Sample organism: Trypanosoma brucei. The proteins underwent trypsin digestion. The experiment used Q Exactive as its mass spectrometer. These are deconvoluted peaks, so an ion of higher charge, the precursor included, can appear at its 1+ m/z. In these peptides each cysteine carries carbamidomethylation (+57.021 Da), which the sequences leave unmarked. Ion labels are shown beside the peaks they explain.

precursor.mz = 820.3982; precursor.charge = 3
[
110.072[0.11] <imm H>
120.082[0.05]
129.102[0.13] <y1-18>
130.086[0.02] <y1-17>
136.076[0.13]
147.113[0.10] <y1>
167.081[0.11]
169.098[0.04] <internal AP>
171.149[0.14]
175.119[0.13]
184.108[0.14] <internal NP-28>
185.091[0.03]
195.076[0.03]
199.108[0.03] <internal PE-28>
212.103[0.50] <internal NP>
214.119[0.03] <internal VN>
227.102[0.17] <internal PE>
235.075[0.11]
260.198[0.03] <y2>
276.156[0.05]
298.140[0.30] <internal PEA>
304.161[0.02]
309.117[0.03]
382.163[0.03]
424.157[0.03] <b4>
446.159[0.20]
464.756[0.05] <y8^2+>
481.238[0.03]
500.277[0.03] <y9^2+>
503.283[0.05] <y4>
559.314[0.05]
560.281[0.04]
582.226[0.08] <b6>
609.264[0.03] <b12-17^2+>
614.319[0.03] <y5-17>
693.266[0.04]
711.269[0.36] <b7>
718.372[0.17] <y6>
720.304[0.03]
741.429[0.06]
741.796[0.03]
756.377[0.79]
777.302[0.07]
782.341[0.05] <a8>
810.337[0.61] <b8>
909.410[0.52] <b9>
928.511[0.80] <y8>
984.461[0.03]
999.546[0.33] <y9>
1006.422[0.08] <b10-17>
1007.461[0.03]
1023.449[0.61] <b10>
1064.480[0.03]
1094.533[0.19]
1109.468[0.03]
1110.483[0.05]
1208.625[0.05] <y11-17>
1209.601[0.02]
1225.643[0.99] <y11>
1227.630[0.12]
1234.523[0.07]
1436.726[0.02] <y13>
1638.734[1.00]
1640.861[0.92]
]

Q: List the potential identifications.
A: NDHGSAEVVNPNPEAPLSQNELK - 99%

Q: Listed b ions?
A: b4, b6, b7, b8, b9 and b10.